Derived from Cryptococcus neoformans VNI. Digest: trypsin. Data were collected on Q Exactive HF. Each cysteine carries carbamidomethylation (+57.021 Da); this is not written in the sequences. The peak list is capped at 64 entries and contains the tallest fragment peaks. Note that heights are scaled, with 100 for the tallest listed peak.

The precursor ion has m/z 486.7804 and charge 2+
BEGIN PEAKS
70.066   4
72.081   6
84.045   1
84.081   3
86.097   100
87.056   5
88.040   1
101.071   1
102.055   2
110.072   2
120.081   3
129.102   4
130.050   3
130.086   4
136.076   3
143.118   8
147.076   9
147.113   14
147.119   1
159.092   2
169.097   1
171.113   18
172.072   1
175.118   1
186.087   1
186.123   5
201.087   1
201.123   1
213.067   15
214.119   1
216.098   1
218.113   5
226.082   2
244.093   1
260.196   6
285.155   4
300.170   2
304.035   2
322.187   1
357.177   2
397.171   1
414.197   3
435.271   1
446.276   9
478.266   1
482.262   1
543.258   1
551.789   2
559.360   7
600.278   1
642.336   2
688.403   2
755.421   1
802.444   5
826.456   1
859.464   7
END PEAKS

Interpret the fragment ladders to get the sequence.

Precursor at m/z 486.7804 and 2+, hence neutral mass 971.546 Da.

The y ions, taken from the C-terminus, build up from water plus a proton (19.018):
y1 147.113: +128.095 = K
y2 260.196: +113.083 = L/I
y3 446.276: +186.080 = W
y4 559.360: +113.084 = L/I
y5 688.403: +129.043 = E
y6 802.444: +114.041 = N
y7 859.464: +57.020 = G
From the final y ion to the whole peptide (MH+): 113.09 = L/I

b ions: N-terminus first, starting mass one proton (1.007):
b2 171.113: +170.106 = a gap that could be A + V, or G + L/I
b3 285.155: +114.042 = N
b4 414.197: +129.042 = E

It matches LGNEIWIK, which is 971.544 Da by calculation. The steps do not tell L from I, so the letters chosen there are not shown by the ladders.

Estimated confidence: secure, 99%
Peak annotations: 84.045: imm. E-H2O, 84.081: imm. K-NH3, 86.097: imm. L/I, 87.056: imm. N, 102.055: imm. E, 129.102: y1-H2O, 130.086: y1-NH3, 143.118: a2, 147.113: y1, 159.092: imm. W, 171.113: b2, 172.072: internal GN, 216.098: internal NE-CO, 226.082: internal NE-H2O, 244.093: internal NE, 260.196: y2, 285.155: b3, 300.170: internal IW, 357.177: internal NEI, 397.171: b4-NH3, 414.197: b4, 446.276: y3, 478.266: parent-NH3 2+, 543.258: internal NEIW, 559.360: y4, 688.403: y5, 802.444: y6, 859.464: y7